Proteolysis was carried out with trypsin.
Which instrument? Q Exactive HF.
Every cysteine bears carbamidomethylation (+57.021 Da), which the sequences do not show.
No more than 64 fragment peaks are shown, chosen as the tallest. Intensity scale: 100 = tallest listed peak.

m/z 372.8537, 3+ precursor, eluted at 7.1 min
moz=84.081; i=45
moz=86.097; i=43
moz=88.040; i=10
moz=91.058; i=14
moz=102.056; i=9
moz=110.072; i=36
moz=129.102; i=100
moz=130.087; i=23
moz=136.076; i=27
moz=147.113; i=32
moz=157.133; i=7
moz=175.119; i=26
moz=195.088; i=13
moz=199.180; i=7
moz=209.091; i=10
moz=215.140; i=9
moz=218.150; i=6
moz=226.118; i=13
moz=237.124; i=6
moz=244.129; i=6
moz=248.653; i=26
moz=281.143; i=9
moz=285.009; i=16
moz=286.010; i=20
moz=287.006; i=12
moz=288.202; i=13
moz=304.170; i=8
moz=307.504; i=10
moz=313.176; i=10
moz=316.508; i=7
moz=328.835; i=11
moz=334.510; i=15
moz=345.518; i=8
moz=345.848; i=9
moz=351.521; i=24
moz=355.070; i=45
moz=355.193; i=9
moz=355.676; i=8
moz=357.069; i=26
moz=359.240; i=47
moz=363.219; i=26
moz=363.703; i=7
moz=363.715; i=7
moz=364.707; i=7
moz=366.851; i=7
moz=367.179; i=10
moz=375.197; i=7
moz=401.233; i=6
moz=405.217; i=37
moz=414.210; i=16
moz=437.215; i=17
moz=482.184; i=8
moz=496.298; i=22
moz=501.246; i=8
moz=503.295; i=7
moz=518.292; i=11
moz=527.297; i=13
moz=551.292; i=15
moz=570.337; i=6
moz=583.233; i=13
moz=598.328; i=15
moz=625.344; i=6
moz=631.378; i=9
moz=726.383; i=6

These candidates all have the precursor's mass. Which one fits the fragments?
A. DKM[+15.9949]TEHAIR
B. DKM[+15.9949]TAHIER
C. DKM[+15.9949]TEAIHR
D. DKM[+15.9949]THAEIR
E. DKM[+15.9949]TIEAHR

A
b and y ions with a match: 11 for A, 7 for B, 9 for C, 8 for D and 7 for E.

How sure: very strong, 99%
Assigned peaks:
  84.081 immonium K-NH3
  86.097 immonium L/I
  88.040 a1+
  102.056 immonium E
  110.072 immonium H
  175.119 y1+
  226.118 b2-H2O+
  244.129 b2+
  248.653 y4++
  288.202 y2+
  304.170 y5-H2O++
  313.176 y5++
  334.510 y8+++
  351.521 precursor-CH4SO+++
  359.240 y3+
  363.703 y6++
  366.851 precursor-H2O+++
  367.179 precursor-NH3+++
  405.217 y7-CH4SO++
  437.215 y7++
  496.298 y4+
  625.344 y5+
  726.383 y6+